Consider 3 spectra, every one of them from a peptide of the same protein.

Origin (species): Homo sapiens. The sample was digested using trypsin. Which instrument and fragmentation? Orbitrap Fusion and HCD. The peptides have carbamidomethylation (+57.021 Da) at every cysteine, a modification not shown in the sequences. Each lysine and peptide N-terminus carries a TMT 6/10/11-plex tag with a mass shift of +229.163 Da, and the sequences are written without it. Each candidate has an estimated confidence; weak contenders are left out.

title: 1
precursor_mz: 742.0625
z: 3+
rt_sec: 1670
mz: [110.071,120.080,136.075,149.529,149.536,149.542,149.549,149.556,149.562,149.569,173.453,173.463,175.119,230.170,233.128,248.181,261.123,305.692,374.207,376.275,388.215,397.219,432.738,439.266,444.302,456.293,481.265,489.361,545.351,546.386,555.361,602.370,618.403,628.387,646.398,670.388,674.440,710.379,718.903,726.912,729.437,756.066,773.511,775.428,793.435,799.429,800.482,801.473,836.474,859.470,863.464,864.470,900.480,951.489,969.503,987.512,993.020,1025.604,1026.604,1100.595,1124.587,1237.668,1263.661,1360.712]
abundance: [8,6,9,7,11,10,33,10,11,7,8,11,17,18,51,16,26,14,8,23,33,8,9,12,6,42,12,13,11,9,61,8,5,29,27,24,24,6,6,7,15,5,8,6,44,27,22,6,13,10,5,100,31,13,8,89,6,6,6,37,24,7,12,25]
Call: TLTTM(+15.99)APYLSTEDVPLAR - very strong, 99%
Matched peaks: b6+ 864.470 | y9+ 987.512 | y5+ 555.361 | int(PY-CO) 233.128 | b5+ 793.435 | y4+ 456.293 | y10+ 1100.595 | y8+ 900.480 | b4-H2O+ 628.387 | y7+ 799.429 | b4+ 646.398 | int(PY) 261.123 | y12+ 1360.712 | y6+ 670.388 | b8+ 1124.587 | whole tag 230.170 | y1+ 175.119 | b5-CH4SO+ 729.437 | a6+ 836.474 | y11+ 1263.661 | y4-NH3+ 439.266 | b3+ 545.351 | Y immonium 136.075 | int(PYL) 374.207 | y9-H2O+ 969.503 | b9+ 1237.668 | b5-H2O+ 775.428 | b2+ 444.302 | a4+ 618.403

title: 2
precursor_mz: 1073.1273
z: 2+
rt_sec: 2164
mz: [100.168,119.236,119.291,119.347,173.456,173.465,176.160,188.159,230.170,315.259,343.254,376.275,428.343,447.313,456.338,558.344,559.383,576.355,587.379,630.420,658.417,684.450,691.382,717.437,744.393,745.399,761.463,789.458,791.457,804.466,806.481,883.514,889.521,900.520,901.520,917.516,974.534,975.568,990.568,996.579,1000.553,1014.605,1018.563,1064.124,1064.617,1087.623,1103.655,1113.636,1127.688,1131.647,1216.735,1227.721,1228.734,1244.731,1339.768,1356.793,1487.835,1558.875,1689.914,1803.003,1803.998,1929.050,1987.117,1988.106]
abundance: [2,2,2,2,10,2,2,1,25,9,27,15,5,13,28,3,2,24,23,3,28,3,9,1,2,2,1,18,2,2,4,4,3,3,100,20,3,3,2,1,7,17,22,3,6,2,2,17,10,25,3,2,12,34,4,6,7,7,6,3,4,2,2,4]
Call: LIMAMQTLIPIDEAK - very strong, 99%
Matched peaks: y6+ 901.520 | b9+ 1244.731 | b2+ 456.338 | b4+ 658.417 | b1+ 343.254 | whole tag 230.170 | b8+ 1131.647 | y3+ 576.355 | b3+ 587.379 | b7+ 1018.563 | b6+ 917.516 | b5+ 789.458 | y7+ 1014.605 | b8-H2O+ 1113.636 | y1+ 376.275 | y2+ 447.313 | y9+ 1228.734 | y8+ 1127.688 | y4+ 691.382 | a1+ 315.259 | y12+ 1558.875 | y11+ 1487.835 | b7-H2O+ 1000.553 | parent-NH3++ 1064.617 | y13+ 1689.914 | y10+ 1356.793 | a2+ 428.343 | y10-NH3+ 1339.768 | y6-H2O+ 883.514 | y14+ M+1 1803.998 | parent-H2O++ 1064.124 | a4+ 630.420 | a6+ 889.521 | y14+ 1803.003 | y3-H2O+ 558.344 | a9+ 1216.735 | a8+ 1103.655 | a7+ 990.568 | a3+ 559.383 | y5+ 804.466 | a5+ 761.463

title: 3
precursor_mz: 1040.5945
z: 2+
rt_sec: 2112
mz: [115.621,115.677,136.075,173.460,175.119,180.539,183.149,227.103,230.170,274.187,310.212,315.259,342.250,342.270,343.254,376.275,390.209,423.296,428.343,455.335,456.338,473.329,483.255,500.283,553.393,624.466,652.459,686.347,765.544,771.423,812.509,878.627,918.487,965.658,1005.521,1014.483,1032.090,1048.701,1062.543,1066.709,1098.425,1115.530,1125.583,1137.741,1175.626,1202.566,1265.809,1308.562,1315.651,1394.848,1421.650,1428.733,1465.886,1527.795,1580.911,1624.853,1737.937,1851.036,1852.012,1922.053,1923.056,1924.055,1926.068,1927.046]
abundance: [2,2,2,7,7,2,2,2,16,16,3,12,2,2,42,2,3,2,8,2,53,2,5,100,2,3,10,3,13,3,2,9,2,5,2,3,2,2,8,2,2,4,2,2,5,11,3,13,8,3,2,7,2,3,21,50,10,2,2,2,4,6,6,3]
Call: LLPVLLSTAQEADPEVR - very strong, 99%
Matched peaks: y4+ 500.283 | b2+ 456.338 | y15+ 1624.853 | b1+ 343.254 | b13+ 1580.911 | y2+ 274.187 | whole tag 230.170 | b5+ 765.544 | a1+ 315.259 | y11+ 1202.566 | b4+ 652.459 | y16+ 1737.937 | b6+ 878.627 | y12+ 1315.651 | a2+ 428.343 | y1+ 175.119 | y13+ 1428.733 | y4-NH3+ 483.255 | b7+ 965.658 | y10+ 1115.530 | y6+ 686.347 | y9+ 1014.483 | a4+ 624.466 | b11+ 1394.848 | b10+ 1265.809 | int(LPV) 310.212 | y14+ 1527.795 | b8+ 1066.709 | int(LPVL) 423.296 | b9+ 1137.741 | int(PE) 227.103 | b8-H2O+ 1048.701 | b3+ 553.393 | parent-NH3++ 1032.090 | b12+ 1465.886

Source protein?
Importin-4 (IPO4, Q8TEX9).

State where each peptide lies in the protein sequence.
TLTTMAPYLSTEDVPLAR (183-200), LIMAMQTLIPIDEAK (206-220), LLPVLLSTAQEADPEVR (900-916).

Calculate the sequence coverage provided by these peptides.
50/1081 residues (5%).